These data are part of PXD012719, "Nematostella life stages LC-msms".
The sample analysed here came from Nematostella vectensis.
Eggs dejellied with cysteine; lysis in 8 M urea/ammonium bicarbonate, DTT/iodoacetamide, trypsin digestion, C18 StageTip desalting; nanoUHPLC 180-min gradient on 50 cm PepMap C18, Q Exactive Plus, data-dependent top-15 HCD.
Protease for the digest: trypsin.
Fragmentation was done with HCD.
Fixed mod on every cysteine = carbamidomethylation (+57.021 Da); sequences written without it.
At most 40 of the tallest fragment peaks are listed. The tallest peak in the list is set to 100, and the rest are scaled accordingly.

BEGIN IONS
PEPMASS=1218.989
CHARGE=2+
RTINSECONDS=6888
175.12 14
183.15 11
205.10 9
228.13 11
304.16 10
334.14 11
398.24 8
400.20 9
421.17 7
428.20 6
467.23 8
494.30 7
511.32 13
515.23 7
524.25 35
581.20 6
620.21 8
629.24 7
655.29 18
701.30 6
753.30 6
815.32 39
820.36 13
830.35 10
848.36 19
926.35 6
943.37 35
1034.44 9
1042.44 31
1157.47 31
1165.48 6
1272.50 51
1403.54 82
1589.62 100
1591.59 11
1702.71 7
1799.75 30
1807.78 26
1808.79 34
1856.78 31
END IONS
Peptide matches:
1. FGESCGPIWMDDVQCMGYER: 99%
PTMs: only the fixed ones
Molecular formula: C103H149N27O34S4
Theoretical neutral mass: 2435.9643 Da
Share of listed intensity explained: 82%
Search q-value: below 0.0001
Source protein: SRCR domain-containing protein (NEMVEDRAFT_v1g152446, A7TAJ1)
Location: 63-82
Protein's organism: Nematostella vectensis
Assigned peaks: 1589.62 [y12]; 1403.54 [y11]; 1272.50 [y10]; 815.32 [y6]; 524.25 [y4]; 943.37 [y7]; 1042.44 [y8]; 1157.47 [y9]; 1856.78 [y15]; 1799.75 [y14]; 848.36 [b8]; 655.29 [y5]; 175.12 [y1]; 820.36 [a8]; 334.14 [b3]; 228.13 [internal VQ]; 830.35 [b8-H2O]; 304.16 [y2]; 205.10 [b2]; 1034.44 [b9]; 620.21 [b6-H2O]; 467.23 [y3]; 421.17 [b4]; 1702.71 [y13]; 926.35 [y7-NH3]; 428.20 [internal CGPI]; 581.20 [b5]; 1165.48 [b10]